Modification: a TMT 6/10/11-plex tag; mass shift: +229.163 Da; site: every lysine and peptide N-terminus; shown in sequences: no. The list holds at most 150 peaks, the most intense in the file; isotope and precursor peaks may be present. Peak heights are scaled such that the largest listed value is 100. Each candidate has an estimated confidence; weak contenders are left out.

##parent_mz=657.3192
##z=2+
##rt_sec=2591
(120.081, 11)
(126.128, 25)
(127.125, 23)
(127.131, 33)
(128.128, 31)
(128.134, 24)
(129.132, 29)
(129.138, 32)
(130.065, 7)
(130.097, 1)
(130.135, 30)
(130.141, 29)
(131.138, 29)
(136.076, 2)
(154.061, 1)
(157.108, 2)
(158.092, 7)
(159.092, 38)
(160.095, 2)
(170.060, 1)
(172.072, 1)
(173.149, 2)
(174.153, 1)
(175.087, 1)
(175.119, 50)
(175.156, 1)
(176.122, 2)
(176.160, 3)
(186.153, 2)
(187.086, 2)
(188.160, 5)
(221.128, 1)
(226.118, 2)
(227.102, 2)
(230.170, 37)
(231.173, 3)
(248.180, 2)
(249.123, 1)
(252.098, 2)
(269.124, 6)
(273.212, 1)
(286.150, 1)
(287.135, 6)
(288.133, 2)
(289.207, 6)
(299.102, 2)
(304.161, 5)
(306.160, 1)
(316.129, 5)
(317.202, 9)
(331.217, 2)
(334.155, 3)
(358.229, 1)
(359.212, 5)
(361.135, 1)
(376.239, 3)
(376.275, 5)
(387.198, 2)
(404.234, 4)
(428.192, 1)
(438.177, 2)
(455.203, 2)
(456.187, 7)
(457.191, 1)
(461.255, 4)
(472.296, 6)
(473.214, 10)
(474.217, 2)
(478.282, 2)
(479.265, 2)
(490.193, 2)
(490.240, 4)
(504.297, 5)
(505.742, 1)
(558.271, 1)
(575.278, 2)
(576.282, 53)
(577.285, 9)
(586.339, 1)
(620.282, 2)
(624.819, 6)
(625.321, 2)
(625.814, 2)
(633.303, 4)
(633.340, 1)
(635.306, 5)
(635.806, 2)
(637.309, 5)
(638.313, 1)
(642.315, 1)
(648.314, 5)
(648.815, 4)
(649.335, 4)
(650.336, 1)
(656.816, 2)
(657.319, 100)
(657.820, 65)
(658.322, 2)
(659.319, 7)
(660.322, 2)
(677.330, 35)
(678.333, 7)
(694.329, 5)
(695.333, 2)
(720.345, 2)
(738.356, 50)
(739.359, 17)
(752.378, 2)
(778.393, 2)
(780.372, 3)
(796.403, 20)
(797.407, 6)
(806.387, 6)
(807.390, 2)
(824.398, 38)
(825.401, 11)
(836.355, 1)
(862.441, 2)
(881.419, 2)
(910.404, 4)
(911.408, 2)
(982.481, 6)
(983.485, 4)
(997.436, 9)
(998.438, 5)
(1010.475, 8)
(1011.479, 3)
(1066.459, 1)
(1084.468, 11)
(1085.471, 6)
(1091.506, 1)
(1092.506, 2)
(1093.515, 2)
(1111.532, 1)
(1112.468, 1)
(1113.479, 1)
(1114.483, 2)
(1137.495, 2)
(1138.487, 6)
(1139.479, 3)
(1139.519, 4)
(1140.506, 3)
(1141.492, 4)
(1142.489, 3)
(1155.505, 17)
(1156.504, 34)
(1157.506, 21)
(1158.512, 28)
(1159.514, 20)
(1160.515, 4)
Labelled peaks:
* 175.119 = y1 +R
* 304.161 = y2 +E
* 490.240 = y3 +W
* 637.309 = y4 +F
* 738.356 = y5 +T
* 910.404 = y7 +GD
* 997.436 = y8 +S
* 317.202 = b1 +S
* 404.234 = b2 +S
* 461.255 = b3 +G
* 576.282 = b4 +D
* 677.330 = b5 +T
* 824.398 = b6 +F
* 1010.475 = b7 +W
* 1139.519 = b8 +E
* 157.108 = y1-18
* 158.092 = y1-17
* 286.150 = y2-18
* 287.135 = y2-17
* 473.214 = y3-17
* 620.282 = y4-17
* 720.345 = y5-18
* 836.355 = y6-17
* 558.271 = b4-18
* 659.319 = b5-18
* 806.387 = b6-18
* 289.207 = a1
* 376.239 = a2
* 649.335 = a5
* 796.403 = a6
* 982.481 = a7
* 648.314 = p-18^2
* 657.319 = p^2
* 221.128 = int. TF-28
* 249.123 = int. TF
* 288.133 = int. WE-28
* 306.160 = int. FW-28
* 316.129 = int. WE
* 334.155 = int. FW
* 361.135 = int. SGDT
* 120.081 = imm. F
* 159.092 = imm. W
* 230.170 = intact tag
* 126.128 = reporter
* 127.125 = reporter
* 127.131 = reporter
* 128.128 = reporter
* 128.134 = reporter
* 129.132 = reporter
* 129.138 = reporter
* 130.135 = reporter
* 130.141 = reporter
* 131.138 = reporter
* 160.095 = imm. W+i
* 176.122 = y1+i
* 231.173 = intact tag+i
* 474.217 = y3-17+i
* 577.285 = b4+i
* 638.313 = y4+i
* 648.815 = p-18^2+i
* 650.336 = a5+i
* 657.820 = p^2+i
* 658.322 = p^2+2i
* 660.322 = b5-18+i
* 678.333 = b5+i
* 739.359 = y5+i
* 797.407 = a6+i
* 807.390 = b6-18+i
* 825.401 = b6+i
* 911.408 = y7+i
* 983.485 = a7+i
* 998.438 = y8+i
* 1011.479 = b7+i
Best hit: SSGDTFWER [high, 99%]
Molecular formula: C55[13C]4H85N14[15N]O19; Theoretical neutral mass: 1312.6251 Da; Neutral mass: 1312.624 Da

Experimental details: Organism(s): Drosophila melanogaster. The sample: run type: fraction series; strain: w1118; material: thorax (skeletal muscle), male; mixed conditions: age 1 week and 8 weeks; fraction: 10. Digest: trypsin. The measurements used Orbitrap Fusion as the mass spectrometer and HCD for fragmentation.